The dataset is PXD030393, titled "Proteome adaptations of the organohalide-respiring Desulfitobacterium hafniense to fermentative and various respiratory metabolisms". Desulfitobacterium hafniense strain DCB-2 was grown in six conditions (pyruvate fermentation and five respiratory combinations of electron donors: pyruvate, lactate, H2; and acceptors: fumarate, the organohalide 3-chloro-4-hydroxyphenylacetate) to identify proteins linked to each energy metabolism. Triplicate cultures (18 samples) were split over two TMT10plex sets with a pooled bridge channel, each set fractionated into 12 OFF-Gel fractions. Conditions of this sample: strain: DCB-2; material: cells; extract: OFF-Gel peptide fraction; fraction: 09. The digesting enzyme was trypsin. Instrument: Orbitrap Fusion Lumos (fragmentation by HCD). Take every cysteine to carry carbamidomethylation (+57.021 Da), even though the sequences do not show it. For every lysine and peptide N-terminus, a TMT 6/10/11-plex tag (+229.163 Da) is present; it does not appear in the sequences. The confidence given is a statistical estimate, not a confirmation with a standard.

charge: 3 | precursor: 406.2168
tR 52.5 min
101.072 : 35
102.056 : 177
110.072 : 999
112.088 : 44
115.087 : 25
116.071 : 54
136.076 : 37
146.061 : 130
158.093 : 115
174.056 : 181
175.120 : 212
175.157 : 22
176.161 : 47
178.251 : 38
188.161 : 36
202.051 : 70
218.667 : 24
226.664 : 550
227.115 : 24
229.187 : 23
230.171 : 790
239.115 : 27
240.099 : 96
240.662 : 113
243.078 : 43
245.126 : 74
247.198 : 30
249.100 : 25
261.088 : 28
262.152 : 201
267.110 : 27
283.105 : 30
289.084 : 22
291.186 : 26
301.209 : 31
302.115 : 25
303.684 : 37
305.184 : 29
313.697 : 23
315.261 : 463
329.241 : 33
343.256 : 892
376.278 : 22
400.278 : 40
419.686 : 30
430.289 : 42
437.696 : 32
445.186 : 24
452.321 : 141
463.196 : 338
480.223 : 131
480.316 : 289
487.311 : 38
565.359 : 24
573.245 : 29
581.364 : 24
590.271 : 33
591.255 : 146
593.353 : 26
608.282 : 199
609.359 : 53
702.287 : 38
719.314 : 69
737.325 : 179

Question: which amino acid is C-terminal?
Arginine [R].

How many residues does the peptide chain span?
Residue count: 7.

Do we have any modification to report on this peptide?
The answer is yes: dioxidation on W5.

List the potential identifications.
#1 LHEQW(diox)SR - 0.90

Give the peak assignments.
101.07: immonium Q
102.06: immonium E
110.07: immonium H
112.09: immonium R-NH3
158.09: y1-NH3
175.12: y1
230.17: whole tag
239.12: internal-HE-CO
240.66: b2^2+
245.13: y2-NH3
249.10: internal-HE-H2O
262.15: y2
267.11: internal-HE
305.18: b3^2+
315.26: a1
343.26: b1
437.70: y6^2+
452.32: a2
463.20: y3-NH3
480.22: y3
480.32: b2
581.36: a3
590.27: y4-H2O
591.26: y4-NH3
608.28: y4
609.36: b3
719.31: y5-H2O
737.33: y5